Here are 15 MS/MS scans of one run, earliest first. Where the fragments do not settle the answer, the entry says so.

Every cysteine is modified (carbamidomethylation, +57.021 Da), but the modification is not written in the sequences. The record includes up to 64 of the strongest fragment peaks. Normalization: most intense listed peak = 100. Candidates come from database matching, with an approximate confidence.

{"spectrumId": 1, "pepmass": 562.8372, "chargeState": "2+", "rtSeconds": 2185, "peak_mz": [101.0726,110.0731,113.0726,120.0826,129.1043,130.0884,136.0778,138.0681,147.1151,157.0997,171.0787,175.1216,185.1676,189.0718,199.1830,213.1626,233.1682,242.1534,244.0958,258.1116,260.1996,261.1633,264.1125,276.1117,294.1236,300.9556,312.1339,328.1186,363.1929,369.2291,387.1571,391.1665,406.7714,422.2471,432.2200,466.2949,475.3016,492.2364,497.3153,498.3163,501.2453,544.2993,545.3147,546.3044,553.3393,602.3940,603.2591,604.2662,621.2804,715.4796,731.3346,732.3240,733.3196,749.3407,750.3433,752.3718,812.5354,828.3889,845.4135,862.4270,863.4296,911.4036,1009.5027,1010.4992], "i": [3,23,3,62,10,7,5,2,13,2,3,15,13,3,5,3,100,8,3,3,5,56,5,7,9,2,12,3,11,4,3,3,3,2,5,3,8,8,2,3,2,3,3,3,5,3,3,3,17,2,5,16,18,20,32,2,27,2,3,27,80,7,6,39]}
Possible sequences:
#1 SSHPLATGILK picked at isotope +1 (secure, 99%)
Mods: none
Matched intensity: 16%
Bond coverage: 6 of 10
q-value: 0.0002
Interpreted peaks: 110.07: immonium H | 129.10: y1-H2O | 130.09: y1-NH3 | 147.12: y1 | 260.20: y2 | 294.12: b3-H2O | 312.13: b3 | 406.77: y8++ | 466.29: y9-H2O++ | 475.30: y9++ | 602.39: y6 | 715.48: y7 | 812.54: y8

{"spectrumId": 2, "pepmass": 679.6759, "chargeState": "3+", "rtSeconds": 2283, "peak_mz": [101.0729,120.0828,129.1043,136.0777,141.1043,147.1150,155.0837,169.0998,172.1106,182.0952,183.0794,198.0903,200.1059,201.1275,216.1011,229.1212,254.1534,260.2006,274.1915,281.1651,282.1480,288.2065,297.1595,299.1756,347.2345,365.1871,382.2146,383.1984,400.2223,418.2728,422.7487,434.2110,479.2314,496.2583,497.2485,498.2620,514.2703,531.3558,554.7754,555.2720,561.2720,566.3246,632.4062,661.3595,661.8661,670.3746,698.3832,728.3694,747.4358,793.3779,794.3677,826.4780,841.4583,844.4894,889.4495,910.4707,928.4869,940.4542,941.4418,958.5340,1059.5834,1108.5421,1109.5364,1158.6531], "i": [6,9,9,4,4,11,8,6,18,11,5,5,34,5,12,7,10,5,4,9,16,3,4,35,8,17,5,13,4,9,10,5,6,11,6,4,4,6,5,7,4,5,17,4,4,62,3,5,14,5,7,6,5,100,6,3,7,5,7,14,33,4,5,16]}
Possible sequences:
#1 KVANADELSPAFNSASSEAK picked at isotope +1 (favoured, 75%)
#2 KVANADELSPAFN[Deamidated]SASSEAK (outside chance, 10%)
The extra dalton could be deamidation or an isotope peak.
Interpreted peaks under the best match: 120.08: immonium F | 129.10: y1-H2O | 141.10: b3-H2O++ | 147.12: y1 | 201.13: y2-NH3 | 554.78: y11++ | 555.27: y11++ iso1 | 728.37: b7 | 793.38: y8 | 841.46: b8 | 910.47: b9-H2O | 928.49: b9 | 940.45: y9 | 1108.54: y11 | 1109.54: y11 iso1

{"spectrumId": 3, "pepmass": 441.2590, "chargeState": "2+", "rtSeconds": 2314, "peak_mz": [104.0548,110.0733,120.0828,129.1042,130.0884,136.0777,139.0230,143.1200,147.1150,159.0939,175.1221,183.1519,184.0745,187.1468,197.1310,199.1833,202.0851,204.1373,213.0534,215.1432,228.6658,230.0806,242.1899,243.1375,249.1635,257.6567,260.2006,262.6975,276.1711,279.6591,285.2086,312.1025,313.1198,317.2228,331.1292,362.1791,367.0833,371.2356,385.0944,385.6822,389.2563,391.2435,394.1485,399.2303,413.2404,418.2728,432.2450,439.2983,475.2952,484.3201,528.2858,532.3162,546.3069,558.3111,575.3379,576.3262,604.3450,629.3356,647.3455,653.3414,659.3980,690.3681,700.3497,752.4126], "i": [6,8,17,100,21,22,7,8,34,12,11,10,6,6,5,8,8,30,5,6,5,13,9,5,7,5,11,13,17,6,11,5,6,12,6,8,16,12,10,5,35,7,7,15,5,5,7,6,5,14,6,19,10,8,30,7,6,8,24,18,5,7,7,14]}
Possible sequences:
#1 KVFDMIK picked at isotope +1 (secure, 99%)
Mods: none
Matched intensity: 31%
Bond coverage: 5 of 6
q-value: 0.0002
Interpreted peaks: 104.05: immonium M | 120.08: immonium F | 129.10: y1-H2O | 130.09: y1-NH3 | 147.12: y1 | 242.19: y2-H2O | 260.20: y2 | 391.24: y3 | 432.25: parent-NH3++ | 653.34: y5 | 752.41: y6

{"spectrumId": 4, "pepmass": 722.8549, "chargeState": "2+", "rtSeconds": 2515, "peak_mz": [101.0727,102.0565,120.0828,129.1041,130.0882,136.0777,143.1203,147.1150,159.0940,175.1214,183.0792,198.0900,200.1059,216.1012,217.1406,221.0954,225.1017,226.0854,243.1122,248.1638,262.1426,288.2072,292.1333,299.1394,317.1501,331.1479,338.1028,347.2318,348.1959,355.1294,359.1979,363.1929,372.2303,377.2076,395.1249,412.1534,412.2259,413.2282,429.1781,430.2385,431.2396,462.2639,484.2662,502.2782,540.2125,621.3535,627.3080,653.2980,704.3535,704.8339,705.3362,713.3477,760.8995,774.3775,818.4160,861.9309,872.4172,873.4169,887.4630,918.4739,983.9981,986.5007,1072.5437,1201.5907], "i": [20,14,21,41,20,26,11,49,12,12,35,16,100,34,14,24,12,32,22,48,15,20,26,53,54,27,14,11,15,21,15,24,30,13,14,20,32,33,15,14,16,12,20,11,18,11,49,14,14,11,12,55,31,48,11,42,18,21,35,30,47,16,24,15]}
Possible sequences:
#1 QNEGQLFSYETK picked at isotope +1 (secure, 99%)
Mods: none
Matched intensity: 41%
Bond coverage: 9 of 11
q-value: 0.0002
Interpreted peaks: 101.07: a1 | 102.06: immonium E | 120.08: immonium F | 129.10: y1-H2O | 130.09: y1-NH3 | 136.08: immonium Y | 147.12: y1 | 225.10: b2-H2O | 226.09: b2-NH3 | 243.11: b2 | 248.16: y2 | 348.20: internal-LFS | 355.13: b3-NH3 | 359.20: y3-H2O | 377.21: y3 | 412.15: b4-NH3 | 429.18: b4 | 540.21: b5-NH3 | 627.31: y5 | 653.30: b6-NH3 | 713.35: parent-H2O++ | 774.38: y6 | 887.46: y7 | 1072.54: y9 | 1201.59: y10

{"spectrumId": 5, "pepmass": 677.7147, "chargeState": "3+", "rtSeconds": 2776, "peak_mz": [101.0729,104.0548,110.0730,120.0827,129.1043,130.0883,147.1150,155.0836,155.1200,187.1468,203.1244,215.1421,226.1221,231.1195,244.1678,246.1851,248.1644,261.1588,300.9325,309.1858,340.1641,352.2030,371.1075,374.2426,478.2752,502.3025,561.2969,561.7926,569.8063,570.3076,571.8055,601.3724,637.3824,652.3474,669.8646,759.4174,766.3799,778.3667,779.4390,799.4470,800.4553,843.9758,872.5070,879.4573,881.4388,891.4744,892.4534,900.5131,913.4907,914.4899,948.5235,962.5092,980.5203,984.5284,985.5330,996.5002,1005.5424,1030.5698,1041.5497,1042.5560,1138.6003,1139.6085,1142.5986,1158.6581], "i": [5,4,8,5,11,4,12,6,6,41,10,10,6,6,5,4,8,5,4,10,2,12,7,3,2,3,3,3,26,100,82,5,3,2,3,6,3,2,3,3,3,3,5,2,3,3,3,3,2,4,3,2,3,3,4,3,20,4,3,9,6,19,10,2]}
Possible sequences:
#1 KVMIETGIQSDNLVQINK picked at isotope +1 (probable, 90%)
Mods: none
Matched intensity: 12%
Bond coverage: 8 of 17
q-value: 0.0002
Interpreted peaks: 101.07: immonium Q | 104.05: immonium M | 129.10: y1-H2O | 130.09: y1-NH3 | 147.12: y1 | 261.16: y2 | 374.24: y3 | 502.30: y4 | 601.37: y5 | 759.42: b7 | 872.51: b8 | 1030.57: y9

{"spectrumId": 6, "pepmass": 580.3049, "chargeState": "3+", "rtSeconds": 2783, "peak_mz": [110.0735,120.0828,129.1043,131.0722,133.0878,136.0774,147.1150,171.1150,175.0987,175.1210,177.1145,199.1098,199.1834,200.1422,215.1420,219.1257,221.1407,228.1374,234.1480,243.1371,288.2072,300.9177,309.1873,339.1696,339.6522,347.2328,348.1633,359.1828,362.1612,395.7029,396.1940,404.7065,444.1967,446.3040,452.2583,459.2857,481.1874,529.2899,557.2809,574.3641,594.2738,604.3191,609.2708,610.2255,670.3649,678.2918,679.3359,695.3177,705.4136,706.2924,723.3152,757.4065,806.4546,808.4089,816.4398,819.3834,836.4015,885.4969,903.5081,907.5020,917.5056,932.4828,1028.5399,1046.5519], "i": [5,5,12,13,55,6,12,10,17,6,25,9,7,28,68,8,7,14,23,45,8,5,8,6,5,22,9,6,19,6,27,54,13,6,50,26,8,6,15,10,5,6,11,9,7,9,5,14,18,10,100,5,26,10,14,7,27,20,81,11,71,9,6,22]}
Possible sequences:
#1 IEN[Deamidated]HNNIPTMNILSK (uncertain, 50%)
#2 IENHN[Deamidated]NIPTMNILSK (uncertain, 45%)
The site of the modification is ambiguous.
Interpreted peaks under the best match: 110.07: immonium H | 129.10: y1-H2O | 147.12: y1 | 171.12: internal-PT-CO | 199.11: internal-PT | 200.14: internal-NI-CO | 215.14: a2 | 228.14: internal-NI | 234.15: y2 | 243.14: b2 | 347.23: y3 | 362.16: b6++ | 444.20: internal-PTMN | 452.26: y8++ | 481.19: internal-N[Deamidated]HNN | 557.28: internal-PTMNI | 574.36: y5 | 609.27: b5 | 670.36: internal-PTMNIL | 695.32: a6 | 706.29: b6-NH3 | 723.32: b6 | 806.45: y7 | 808.41: a7 | 836.40: b7 | 885.50: y8-H2O | 903.51: y8

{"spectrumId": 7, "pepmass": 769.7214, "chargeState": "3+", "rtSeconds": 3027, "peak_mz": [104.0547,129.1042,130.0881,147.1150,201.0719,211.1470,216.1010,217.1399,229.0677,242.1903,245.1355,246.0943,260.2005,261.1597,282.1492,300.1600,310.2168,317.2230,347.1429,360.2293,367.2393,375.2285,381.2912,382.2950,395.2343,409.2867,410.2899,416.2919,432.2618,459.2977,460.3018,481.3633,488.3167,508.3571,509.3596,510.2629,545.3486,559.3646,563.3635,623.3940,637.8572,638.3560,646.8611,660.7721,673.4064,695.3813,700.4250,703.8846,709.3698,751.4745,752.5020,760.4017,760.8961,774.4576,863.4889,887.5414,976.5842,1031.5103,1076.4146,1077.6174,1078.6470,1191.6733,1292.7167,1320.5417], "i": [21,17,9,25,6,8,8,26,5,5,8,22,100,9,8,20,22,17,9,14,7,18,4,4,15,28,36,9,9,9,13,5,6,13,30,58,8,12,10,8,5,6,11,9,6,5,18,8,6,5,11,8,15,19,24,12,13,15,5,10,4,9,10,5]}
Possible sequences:
#1 MIEEERECQDVITQLSAVR picked at isotope +1 (probable, 90%)
Mods: only the fixed ones
Matched intensity: 15%
Bond coverage: 7 of 18
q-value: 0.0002
Interpreted peaks: 104.05: immonium M | 217.14: a2 | 245.14: b2 | 432.26: y4 | 545.35: y5 | 660.77: b10++ | 673.41: y6 | 774.46: y7 | 887.54: y8 | 1031.51: y17++ | 1320.54: b10

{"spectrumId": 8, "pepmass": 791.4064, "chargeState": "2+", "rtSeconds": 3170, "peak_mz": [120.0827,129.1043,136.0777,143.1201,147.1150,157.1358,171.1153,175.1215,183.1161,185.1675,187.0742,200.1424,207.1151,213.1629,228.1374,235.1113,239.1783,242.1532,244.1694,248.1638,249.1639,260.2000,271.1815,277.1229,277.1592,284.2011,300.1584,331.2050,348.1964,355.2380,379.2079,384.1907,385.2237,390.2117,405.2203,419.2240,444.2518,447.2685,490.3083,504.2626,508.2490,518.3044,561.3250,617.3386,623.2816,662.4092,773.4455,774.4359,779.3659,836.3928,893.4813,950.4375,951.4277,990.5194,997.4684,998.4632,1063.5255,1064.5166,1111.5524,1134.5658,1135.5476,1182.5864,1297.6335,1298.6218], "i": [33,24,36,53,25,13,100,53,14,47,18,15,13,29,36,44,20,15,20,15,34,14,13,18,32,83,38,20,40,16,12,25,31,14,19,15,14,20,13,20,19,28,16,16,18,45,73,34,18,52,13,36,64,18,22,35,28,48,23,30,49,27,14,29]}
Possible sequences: unknown

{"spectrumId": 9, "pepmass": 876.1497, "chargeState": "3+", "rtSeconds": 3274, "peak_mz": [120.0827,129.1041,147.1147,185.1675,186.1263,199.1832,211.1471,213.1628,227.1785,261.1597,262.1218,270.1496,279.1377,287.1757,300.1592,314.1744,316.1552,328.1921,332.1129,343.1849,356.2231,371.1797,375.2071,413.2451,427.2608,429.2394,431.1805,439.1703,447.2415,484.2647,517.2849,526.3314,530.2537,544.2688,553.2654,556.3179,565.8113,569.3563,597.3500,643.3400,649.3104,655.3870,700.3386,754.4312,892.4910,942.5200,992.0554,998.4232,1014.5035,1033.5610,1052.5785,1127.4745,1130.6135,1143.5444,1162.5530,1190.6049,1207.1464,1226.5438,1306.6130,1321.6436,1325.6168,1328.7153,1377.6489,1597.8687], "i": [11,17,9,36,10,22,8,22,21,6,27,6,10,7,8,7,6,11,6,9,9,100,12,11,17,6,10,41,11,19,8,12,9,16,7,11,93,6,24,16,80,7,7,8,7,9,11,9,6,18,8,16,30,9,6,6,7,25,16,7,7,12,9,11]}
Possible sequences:
#1 VLDTDVVTGKPATPTPPGVFSVWNK picked at isotope +1 (secure, 99%)
Mods: none
Matched intensity: 40%
Bond coverage: 13 of 24
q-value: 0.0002
Interpreted peaks: 120.08: immonium F | 129.10: y1-H2O | 147.11: y1 | 185.17: a2 | 213.16: b2 | 261.16: y2 | 270.15: internal-PAT | 287.18: internal-TGK | 300.16: internal-TPT | 314.17: internal-DVV | 316.16: internal-TDV | 328.19: b3 | 332.11: internal-DTD | 429.24: b4 | 431.18: internal-DTDV | 447.24: y3 | 517.28: y9++ | 544.27: b5 | 565.81: y10++ | 643.34: b6 | 942.52: y18++ | 992.06: y19++ | 1033.56: y9 | 1130.61: y10 | 1207.15: y23++ | 1328.72: y12 | 1597.87: y15

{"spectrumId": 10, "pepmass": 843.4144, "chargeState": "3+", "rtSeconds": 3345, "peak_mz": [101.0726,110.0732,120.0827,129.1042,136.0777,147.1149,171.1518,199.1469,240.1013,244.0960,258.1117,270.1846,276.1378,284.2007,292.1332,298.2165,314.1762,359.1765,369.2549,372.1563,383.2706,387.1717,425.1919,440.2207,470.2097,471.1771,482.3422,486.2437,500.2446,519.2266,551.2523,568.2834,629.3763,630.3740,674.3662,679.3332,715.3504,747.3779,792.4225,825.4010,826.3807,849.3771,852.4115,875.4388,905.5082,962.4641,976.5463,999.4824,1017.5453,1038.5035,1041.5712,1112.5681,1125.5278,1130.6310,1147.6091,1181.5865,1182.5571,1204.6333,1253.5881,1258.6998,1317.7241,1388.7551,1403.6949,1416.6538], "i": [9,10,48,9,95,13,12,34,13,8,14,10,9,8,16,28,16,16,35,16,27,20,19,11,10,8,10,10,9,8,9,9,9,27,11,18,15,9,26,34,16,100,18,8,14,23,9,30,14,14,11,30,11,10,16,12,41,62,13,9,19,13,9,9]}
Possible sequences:
#1 FLHPN[Deamidated]GNAFIYAGYLPEEDTMK (favoured, 65%)
#2 FLHPNGN[Deamidated]AFIYAGYLPEEDTMK (outside chance, 15%)
The site of the modification is ambiguous.
Interpreted peaks under the best match: 110.07: immonium H | 120.08: immonium F | 129.10: y1-H2O | 136.08: immonium Y | 147.11: y1 | 292.13: internal-YAG | 425.19: y7++ | 471.18: internal-PEED | 500.24: b9++ | 849.38: y7 | 852.41: b8 | 962.46: y8 | 999.48: b9 | 1112.57: b10 | 1125.53: y9 | 1182.56: y10 | 1253.59: y11 | 1403.69: b13 | 1416.65: y12

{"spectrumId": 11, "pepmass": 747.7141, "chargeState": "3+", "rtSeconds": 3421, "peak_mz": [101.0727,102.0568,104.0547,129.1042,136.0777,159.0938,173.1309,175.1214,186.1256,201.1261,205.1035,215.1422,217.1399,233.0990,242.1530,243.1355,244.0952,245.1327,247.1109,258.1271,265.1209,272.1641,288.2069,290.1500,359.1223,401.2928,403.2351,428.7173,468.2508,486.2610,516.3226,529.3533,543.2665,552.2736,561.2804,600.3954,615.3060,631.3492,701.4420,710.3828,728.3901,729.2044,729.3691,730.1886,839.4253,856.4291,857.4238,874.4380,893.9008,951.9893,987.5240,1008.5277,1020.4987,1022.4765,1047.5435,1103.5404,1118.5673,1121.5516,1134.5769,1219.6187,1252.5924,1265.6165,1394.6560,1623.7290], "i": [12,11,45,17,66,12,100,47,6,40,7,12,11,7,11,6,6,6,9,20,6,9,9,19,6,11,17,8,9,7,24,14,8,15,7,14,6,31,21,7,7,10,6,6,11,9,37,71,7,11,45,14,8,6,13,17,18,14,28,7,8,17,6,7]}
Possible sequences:
#1 ELKDLEEYTMLQDDLIDR picked at isotope +2 (secure, 99%)
Mods: none
Matched intensity: 59%
Bond coverage: 12 of 17
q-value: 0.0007
Interpreted peaks: 101.07: immonium Q | 102.06: a1 | 104.05: immonium M | 136.08: immonium Y | 175.12: y1 | 205.10: internal-TM-CO | 215.14: a2 | 217.14: internal-ML-CO | 233.10: internal-TM | 242.15: internal-LQ | 243.14: b2 | 244.10: internal-QD | 245.13: internal-ML | 247.11: internal-YT-H2O | 265.12: internal-YT | 290.15: y2 | 359.12: internal-QDD | 403.24: y3 | 428.72: y7-H2O++ | 468.25: b4-H2O | 486.26: b4 | 516.32: y4 | 552.27: b9-H2O++ | 561.28: b9++ | 631.35: y5 | 710.38: b6-H2O | 728.39: b6 | 839.43: b7-H2O | 856.43: y7-H2O | 874.44: y7 | 987.52: y8 | 1020.50: b8 | 1103.54: b9-H2O | 1118.57: y9 | 1121.55: b9 | 1219.62: y10 | 1252.59: b10 | 1623.73: y13-NH3

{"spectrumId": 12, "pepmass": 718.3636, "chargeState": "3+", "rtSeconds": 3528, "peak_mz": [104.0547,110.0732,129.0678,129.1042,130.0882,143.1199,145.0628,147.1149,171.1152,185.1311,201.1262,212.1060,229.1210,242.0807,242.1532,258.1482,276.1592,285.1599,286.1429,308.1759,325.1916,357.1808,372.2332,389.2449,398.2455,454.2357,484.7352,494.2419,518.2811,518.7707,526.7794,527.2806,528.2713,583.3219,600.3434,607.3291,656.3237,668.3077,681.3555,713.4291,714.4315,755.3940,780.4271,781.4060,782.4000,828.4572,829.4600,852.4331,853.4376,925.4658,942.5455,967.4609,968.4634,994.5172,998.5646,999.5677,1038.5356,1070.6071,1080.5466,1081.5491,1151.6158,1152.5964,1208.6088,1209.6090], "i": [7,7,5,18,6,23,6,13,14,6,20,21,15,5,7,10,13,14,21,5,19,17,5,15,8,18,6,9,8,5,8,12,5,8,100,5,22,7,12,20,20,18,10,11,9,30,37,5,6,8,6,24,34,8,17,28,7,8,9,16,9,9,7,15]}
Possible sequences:
#1 HSVFGQVVDGMDVVYEIEK picked at isotope +2 (secure, 99%)
Mods: none
Matched intensity: 18%
Bond coverage: 8 of 18
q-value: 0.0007
Interpreted peaks: 104.05: immonium M | 110.07: immonium H | 129.10: y1-H2O | 130.09: y1-NH3 | 147.11: y1 | 258.15: y2-H2O | 276.16: y2 | 389.24: y3 | 656.32: b6 | 681.36: y5 | 755.39: b7 | 780.43: y6 | 994.52: y8

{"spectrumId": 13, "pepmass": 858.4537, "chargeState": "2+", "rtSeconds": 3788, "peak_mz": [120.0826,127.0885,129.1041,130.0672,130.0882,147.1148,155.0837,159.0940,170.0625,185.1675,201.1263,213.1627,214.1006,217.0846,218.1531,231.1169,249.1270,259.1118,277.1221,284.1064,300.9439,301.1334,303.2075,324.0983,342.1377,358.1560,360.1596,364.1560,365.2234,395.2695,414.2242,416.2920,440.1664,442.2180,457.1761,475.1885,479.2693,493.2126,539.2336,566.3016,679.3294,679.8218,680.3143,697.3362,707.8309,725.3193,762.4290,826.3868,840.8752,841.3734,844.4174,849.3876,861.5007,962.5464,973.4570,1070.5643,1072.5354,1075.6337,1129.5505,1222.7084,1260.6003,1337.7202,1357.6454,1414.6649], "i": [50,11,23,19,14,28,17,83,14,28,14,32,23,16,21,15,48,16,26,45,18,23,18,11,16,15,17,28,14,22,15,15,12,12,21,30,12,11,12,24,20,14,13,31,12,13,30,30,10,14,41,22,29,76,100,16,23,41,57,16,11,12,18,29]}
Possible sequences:
#1 EFTDFLTVNTMLGVK picked at isotope +1 (secure, 99%)
Mods: none
Matched intensity: 33%
Bond coverage: 10 of 14
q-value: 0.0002
Interpreted peaks: 120.08: immonium F | 129.10: y1-H2O | 130.09: y1-NH3 | 147.11: y1 | 249.13: a2 | 259.11: b2-H2O | 277.12: b2 | 303.21: y3 | 360.16: b3-H2O | 364.16: internal-FTD | 416.29: y4 | 475.19: b4-H2O | 762.43: y7 | 861.50: y8 | 962.55: y9 | 1075.63: y10 | 1222.71: y11 | 1337.72: y12

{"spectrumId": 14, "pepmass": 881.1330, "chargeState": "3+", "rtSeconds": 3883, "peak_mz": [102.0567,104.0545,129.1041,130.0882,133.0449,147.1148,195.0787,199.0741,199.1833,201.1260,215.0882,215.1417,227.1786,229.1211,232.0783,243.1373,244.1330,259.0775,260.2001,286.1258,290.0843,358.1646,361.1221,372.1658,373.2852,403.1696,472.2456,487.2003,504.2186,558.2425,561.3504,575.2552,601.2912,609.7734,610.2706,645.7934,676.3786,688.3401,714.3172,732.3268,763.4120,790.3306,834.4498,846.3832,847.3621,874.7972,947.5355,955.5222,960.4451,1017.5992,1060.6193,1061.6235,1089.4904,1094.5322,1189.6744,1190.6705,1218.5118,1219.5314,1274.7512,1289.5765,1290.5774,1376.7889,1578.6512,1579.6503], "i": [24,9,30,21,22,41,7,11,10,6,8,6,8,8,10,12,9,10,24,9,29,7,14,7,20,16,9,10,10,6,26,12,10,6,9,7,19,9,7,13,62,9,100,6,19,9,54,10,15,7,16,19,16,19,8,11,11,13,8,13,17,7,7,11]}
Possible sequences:
#1 QM[Oxidation]LDQVLSIFNIKPDYDLNVMK picked at isotope +1 (uncertain, 45%)
Interpreted peaks: 104.05: immonium M | 130.09: y1-NH3 | 147.11: y1 | 259.08: b2-NH3 | 372.17: b3-NH3 | 504.22: b4 | 714.32: b6-NH3 | 874.80: parent-H2O+++ | 955.52: y16++ | 1094.53: y9

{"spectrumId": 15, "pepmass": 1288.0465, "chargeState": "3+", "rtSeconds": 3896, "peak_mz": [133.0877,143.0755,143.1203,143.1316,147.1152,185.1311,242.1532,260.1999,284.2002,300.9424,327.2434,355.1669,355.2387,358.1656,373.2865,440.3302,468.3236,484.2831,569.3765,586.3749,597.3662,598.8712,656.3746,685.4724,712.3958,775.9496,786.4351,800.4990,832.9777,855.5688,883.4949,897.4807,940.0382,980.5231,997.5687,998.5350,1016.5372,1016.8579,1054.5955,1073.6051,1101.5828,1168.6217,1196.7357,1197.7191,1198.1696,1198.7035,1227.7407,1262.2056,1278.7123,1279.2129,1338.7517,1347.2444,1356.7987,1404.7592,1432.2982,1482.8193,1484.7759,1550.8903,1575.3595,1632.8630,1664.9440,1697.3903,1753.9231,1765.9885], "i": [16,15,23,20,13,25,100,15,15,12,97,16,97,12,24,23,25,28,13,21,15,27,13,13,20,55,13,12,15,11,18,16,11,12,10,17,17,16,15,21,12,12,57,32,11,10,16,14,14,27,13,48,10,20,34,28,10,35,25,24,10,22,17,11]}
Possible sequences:
#1 IAGILEDGQTGLGLESTVLDITNPEQPMILRPGAITK picked at isotope +1 (probable, 90%)
Mods: none
Matched intensity: 68%
Bond coverage: 17 of 36
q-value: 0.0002
Interpreted peaks: 147.12: y1 | 185.13: b2 | 242.15: b3 | 284.20: internal-GIL | 327.24: a4 | 355.17: internal-PEQ | 355.24: b4 | 358.17: internal-LED | 440.33: a5 | 468.32: b5 | 569.38: a6 | 597.37: b6 | 598.87: y11++ | 712.40: b7 | 775.95: y14++ | 832.98: y15++ | 883.49: y16++ | 897.48: b9 | 940.04: y17++ | 980.52: b10-H2O | 997.57: y18++ | 998.54: b10 | 1168.62: b12 | 1196.74: y11 | 1262.21: y23++ | 1338.75: b14 | 1347.24: y25++ | 1432.30: y27++ | 1482.82: y28++ | 1550.89: y14 | 1575.36: y30++ | 1632.86: y31++ | 1664.94: y15 | 1697.39: y32++ | 1753.92: y33++ | 1765.99: y16

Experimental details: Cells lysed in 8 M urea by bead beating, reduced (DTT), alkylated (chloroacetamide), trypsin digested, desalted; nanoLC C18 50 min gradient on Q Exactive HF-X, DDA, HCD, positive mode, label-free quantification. Recorded for this sample: material: bacterial cells; medium: meat simulation medium; time: exponential growth phase. Proteins were proteolysed with trypsin. Recorded with HCD fragmentation (instrument: Q Exactive HF-X).